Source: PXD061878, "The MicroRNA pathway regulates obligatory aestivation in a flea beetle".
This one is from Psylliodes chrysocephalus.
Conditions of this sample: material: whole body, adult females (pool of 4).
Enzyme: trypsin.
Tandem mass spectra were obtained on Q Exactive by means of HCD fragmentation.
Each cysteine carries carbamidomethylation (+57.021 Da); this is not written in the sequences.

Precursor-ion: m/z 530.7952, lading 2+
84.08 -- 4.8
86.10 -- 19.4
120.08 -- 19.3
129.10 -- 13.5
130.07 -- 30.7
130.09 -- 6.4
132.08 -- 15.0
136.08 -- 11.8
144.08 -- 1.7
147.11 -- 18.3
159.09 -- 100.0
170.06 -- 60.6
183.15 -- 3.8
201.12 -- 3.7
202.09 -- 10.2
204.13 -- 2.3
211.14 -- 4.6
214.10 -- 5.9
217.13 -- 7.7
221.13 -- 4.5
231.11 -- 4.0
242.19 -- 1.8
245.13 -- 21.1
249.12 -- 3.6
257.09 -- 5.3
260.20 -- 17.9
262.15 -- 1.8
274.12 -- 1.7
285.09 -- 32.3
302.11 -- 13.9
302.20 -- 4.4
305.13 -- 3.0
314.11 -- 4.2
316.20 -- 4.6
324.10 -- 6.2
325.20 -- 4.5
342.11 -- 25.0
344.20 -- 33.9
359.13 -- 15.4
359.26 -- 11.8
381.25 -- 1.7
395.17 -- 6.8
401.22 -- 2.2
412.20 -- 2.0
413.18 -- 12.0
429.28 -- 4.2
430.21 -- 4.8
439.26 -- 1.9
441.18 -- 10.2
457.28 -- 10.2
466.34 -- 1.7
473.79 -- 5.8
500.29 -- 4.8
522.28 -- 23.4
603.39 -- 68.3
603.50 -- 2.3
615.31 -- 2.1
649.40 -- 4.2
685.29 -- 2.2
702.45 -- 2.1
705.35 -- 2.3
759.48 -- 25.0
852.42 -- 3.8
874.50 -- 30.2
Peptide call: WDGVPFVLK (confident)
Mods: none | Theoretical neutral mass: 1059.5753 Da | Error: +0.5 ppm | Cleavages seen: 7 of 8 | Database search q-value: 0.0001 | Observed mass: 1059.576 Da
Fragment assignments: 147.11 (y(1)), 260.20 (y(2)), 359.26 (y(3)), 603.39 (y(5)), 302.20 (y(5)++), 702.45 (y(6)), 759.48 (y(7)), 874.50 (y(8)), 302.11 (b(2)), 359.13 (b(3)), 129.10 (y(1)-H2O), 130.09 (y(1)-NH3), 242.19 (y(2)-H2O), 274.12 (a(2)), 522.28 (precursor-NH3++), 217.13 (int PF-CO), 245.13 (int PF), 344.20 (int VPF), 401.22 (int GVPF), 457.28 (int PFVL), 84.08 (imm. K-NH3), 86.10 (imm. L/I), 120.08 (imm. F), 159.09 (imm. W)